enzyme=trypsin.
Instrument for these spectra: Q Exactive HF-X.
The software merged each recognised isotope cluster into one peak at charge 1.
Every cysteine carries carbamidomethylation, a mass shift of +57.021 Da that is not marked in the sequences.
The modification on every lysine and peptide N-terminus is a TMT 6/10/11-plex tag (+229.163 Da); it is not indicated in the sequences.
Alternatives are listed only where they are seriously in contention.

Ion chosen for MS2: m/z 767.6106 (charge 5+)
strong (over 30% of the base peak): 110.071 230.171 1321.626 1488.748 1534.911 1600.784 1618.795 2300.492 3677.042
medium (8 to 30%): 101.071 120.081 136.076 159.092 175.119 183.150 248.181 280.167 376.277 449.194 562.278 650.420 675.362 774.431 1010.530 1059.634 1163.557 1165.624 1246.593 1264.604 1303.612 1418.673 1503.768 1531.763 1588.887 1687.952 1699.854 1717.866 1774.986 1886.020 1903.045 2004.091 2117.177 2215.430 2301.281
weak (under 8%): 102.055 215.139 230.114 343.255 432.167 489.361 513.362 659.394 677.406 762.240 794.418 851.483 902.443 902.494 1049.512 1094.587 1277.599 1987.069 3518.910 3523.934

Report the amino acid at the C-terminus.
R = arginine.

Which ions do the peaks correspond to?
175.119 y1+, 449.194 y3+, 562.278 y4+, 675.362 y5+, 774.431 y6+, 902.494 y7+, 1588.887 y11+, 1687.952 y12+, 1774.986 y13+, 1903.045 y14+, 2004.091 y15+, 2117.177 y16+, 902.443 b5+, 1049.512 b6+, 1163.557 b7+, 1264.604 b8+, 1321.626 b9+, 1418.673 b10+, 1531.763 b11+, 1618.795 b12+, 1717.866 b13+, 432.167 y3-NH3+, 1886.020 y14-NH3+, 1987.069 y15-NH3+, 1246.593 b8-H2O+, 1303.612 b9-H2O+, 1600.784 b12-H2O+, 1699.854 b13-H2O+, 1503.768 a11+, 215.139 int(LT), 230.114 int(TQ), 101.071 Imm-Q, 102.055 Imm-E, 120.081 Imm-F, 230.171 cleaved tag

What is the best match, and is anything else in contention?
REEEEFNTGPLSVLTQSVKNNTQVLINCR (0.99)

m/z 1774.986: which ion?
The peak at m/z 1774.986 is y13+: the last 13 residues (SVKNNTQVLINCR), charge 1+.

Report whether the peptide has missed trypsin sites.
Count: 2. Location: after R1 and K19.